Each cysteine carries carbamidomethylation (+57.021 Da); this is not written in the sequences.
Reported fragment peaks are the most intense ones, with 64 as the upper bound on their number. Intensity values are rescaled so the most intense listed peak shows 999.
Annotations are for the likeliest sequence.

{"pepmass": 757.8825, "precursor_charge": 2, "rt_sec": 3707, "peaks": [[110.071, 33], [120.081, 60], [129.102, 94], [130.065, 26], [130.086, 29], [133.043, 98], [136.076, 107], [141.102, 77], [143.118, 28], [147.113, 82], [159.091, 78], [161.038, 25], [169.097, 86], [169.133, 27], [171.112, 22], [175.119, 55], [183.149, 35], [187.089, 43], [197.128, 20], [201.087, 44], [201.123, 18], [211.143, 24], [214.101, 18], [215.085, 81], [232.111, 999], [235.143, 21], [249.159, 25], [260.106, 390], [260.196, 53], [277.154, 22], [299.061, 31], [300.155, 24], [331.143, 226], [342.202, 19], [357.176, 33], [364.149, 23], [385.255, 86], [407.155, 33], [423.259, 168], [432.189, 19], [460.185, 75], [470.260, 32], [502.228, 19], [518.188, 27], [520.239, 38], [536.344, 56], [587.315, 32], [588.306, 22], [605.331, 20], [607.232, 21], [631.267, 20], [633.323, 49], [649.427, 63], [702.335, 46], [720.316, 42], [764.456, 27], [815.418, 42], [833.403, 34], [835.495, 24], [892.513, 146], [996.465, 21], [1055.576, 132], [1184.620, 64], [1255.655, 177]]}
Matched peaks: y1 +K at 147.113 | y2 +L at 260.196 | y3 +Y at 423.259 | y4 +I at 536.344 | y5 +L at 649.427 | y6 +D at 764.456 | y7 +A at 835.495 | y8 +G at 892.513 | y9 +Y at 1055.576 | y10 +E at 1184.620 | y11 +A at 1255.655 | b2 +CV at 260.106 | b3 +A at 331.143 | b4 +E at 460.185 | y1-H2O at 129.102 | y1-NH3 at 130.086 | a1 at 133.043 | a2 at 232.111 | a4 at 432.189 | VA-CO internal at 143.118 | VA internal at 171.112 | AE internal at 201.087 | IY-CO internal at 249.159 | IY internal at 277.154 | VAE internal at 300.155 | DLI internal at 342.202 | GADL internal at 357.176 | AEY internal at 364.149 | YGAD internal at 407.155 | imm Y at 136.076
Peptide matches:
  CVAEYGADLIYLK (99%)
PTMs: only the fixed ones
Precursor error: +1.2 ppm
Share of listed intensity explained: 72%
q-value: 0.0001
Observed mass: 1513.750 Da

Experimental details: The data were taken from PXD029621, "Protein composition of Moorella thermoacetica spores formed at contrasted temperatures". The origin of the sample is Moorella thermoacetica ATCC 39073. Sample conditions: strain: ATCC 39073; material: spores; treatment: sporulation at 55 °C; medium: meat liver agar; extract: total spore protein extract. Proteins were cut into peptides with trypsin. Measured on Exactive Plus (HCD).